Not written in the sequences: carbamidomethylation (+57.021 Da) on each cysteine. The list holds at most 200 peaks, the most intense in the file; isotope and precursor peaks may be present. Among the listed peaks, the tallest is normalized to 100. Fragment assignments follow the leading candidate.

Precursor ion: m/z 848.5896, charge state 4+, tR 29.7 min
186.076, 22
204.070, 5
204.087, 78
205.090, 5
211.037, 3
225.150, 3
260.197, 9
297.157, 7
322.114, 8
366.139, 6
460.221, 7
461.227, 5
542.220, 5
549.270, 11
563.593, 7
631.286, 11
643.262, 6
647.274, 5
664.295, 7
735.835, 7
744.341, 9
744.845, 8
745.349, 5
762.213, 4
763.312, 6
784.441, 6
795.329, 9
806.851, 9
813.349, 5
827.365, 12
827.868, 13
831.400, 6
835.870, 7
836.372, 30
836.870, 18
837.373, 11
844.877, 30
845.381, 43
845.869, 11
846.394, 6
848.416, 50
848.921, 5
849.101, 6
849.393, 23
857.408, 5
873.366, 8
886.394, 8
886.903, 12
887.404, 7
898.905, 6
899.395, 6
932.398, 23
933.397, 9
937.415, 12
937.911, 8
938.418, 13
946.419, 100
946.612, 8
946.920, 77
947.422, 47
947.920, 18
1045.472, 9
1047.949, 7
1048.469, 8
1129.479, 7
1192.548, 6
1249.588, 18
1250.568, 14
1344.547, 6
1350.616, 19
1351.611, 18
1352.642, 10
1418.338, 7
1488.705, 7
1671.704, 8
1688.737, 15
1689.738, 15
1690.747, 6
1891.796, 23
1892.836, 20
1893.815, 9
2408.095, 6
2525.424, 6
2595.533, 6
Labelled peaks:
* 260.20 = y2
* 549.27 = y4
* 664.30 = y5
* 795.33 = y6
* 932.40 = y7
* 1045.47 = y8
* 1192.55 = y9
* 1350.62 = y11
* 744.34 = y12++
* 647.27 = y5-NH3
* 735.84 = y12-NH3++
* 322.11 = b3-NH3
* 763.31 = b13-NH3++
* 186.08 = HexNAc-H2O oxonium
* 204.09 = HexNAc oxonium
* 366.14 = HexHexNAc oxonium
* 563.59 = Y0+++
* 631.29 = Y1+++
* 844.88 = Y0++
* 946.42 = Y1++
* 1047.95 = Y2++
* 1688.74 = Y0
* 205.09 = HexNAc oxonium iso1
* 744.85 = y12++ iso1
* 745.35 = y12++ iso2
* 845.38 = Y0++ iso1
* 933.40 = y7 iso1
* 946.92 = Y1++ iso1
* 947.42 = Y1++ iso2
* 947.92 = Y1++ iso3
* 1351.61 = y11 iso1
* 1689.74 = Y0 iso1
* 1690.75 = Y0 iso2
Peptide matches:
#1 SN[+1702.5813]HTGFLHMDCEIK	good, 90%
Elemental formula: C135H215N23O73S2 | Share of listed intensity explained: 56% | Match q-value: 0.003 | Neutral mass: 3390.329 Da

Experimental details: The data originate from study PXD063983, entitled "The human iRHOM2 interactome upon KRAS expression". Sample: Homo sapiens. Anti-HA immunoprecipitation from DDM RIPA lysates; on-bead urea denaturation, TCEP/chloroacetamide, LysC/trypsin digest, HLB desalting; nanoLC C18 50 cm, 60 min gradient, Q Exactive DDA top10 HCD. Recorded for this sample: material: cells (anti-HA immunoprecipitate); genotype: HA-iRhom2 wild type; treatment: GFP control; medium: DMEM high glucose with 10% FBS; extract: anti-HA pull-down, on-bead tryptic digest. The peptides come from proteins digested with trypsin. The fragmentation method was HCD, and the measurements were made on Q Exactive.